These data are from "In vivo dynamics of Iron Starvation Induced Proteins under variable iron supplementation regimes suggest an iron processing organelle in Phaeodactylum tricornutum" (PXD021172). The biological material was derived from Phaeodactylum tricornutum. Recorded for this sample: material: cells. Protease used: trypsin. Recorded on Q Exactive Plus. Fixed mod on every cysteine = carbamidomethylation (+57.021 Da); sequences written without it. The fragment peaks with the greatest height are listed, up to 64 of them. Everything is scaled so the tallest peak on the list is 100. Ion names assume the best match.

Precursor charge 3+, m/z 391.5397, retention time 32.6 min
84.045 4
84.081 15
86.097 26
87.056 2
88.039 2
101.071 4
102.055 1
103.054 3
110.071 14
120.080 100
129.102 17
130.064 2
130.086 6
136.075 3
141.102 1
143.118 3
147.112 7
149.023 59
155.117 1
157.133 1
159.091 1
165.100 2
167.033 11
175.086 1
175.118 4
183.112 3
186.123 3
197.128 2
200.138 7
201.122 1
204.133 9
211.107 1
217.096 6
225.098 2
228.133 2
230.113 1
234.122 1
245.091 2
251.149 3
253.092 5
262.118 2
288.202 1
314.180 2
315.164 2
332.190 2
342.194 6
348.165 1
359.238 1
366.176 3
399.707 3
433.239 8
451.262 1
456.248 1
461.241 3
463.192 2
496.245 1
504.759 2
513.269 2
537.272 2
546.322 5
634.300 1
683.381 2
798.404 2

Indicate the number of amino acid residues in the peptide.
It has 10 residues.

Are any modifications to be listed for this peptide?
Negative.

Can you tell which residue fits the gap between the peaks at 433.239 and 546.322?
The match is leucine or isoleucine (L/I): gap 113.083, residue mass 113.084.

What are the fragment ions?
ion	m/z
immonium Q-17	84.045
immonium K-17	84.081
immonium L/I	86.097
immonium N	87.056
immonium D	88.039
immonium Q	101.071
immonium H	110.071
immonium F	120.080
y1-18	129.102
y1-17	130.086
y1	147.112
y2-18	186.123
int NL-28	200.138
y2	204.133
int DH-28	225.098
int NL	228.133
int TQ	230.113
a2	234.122
b2-17	245.091
int HL	251.149
int DH	253.092
b2	262.118
y3-18	314.180
y3-17	315.164
y3	332.190
y6^2+	342.194
int LDH	366.176
y7^2+	399.707
y4	433.239
y8^2+	456.248
y9-17^2+	504.759
y9^2+	513.269
y5	546.322
y6	683.381
y7	798.404

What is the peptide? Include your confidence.
FNLDHLTQGK - very strong, 99%